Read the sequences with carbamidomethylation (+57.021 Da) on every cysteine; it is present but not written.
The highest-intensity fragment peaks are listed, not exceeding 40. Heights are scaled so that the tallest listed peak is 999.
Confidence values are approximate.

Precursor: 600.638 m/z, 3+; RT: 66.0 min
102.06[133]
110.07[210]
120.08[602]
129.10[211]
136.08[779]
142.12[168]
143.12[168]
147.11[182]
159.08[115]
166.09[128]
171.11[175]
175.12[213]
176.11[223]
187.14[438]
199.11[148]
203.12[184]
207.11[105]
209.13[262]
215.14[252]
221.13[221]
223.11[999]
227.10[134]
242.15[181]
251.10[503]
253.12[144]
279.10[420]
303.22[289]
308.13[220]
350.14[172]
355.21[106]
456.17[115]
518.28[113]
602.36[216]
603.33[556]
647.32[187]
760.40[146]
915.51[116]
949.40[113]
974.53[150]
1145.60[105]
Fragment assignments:
102.06	E immonium
136.08	Y immonium
175.12	y1
223.11	a2
242.15	int. GLA
251.10	b2
303.22	y2
308.13	b3
915.51	y8
1145.60	y10
Sequences that fit:
1. SYGLAYTEAQQGLDKR (confidence 0.90)
Chemical formula: C78H122N22O27; Monoisotopic mass: 1798.8850 Da; Intensity explained: 36%; Bond coverage: 6 of 15; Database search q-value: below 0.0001; Measured neutral mass: 1798.892 Da; Stretches of unproven order: S1-Y2, L4-Y6, T7-E8, A9-D14

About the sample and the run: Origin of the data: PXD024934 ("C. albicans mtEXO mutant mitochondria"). Taxonomy: Candida albicans. Proteolytic enzyme: trypsin. Fragmentation by HCD; spectra measured on LTQ Orbitrap Elite.